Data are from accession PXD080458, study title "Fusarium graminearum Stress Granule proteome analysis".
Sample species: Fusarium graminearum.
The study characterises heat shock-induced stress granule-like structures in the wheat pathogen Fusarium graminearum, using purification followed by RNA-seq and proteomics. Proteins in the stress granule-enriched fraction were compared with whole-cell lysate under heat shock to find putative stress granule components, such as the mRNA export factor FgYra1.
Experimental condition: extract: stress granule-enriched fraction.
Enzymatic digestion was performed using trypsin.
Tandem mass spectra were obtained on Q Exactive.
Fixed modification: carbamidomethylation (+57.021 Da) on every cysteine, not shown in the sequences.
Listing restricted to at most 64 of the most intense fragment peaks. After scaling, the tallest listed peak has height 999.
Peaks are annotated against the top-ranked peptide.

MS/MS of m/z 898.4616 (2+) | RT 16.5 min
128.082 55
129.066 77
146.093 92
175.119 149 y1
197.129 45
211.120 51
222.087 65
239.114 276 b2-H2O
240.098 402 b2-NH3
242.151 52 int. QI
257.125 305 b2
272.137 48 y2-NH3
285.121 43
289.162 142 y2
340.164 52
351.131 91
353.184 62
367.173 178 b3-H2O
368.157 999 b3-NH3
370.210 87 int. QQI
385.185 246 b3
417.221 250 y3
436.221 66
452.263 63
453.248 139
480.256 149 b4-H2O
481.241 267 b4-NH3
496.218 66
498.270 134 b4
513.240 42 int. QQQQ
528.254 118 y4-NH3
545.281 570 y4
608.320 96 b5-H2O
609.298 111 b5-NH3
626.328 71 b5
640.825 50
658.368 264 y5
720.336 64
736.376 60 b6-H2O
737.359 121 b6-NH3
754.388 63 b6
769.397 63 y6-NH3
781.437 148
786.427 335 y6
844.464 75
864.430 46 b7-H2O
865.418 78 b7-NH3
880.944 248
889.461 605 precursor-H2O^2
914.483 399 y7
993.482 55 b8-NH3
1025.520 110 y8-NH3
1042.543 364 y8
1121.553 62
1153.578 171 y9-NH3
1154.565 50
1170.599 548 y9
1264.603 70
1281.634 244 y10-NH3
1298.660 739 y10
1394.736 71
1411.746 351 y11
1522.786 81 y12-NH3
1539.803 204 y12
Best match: QQQIQQQQQIQQNR 0.99
Formula: C72H122N28O26 | Theoretical neutral mass: 1794.9085 Da | Error: +0.1 ppm | Intensity explained: 84% | Bonds covered: 12 of 13 | Neutral mass: 1794.909 Da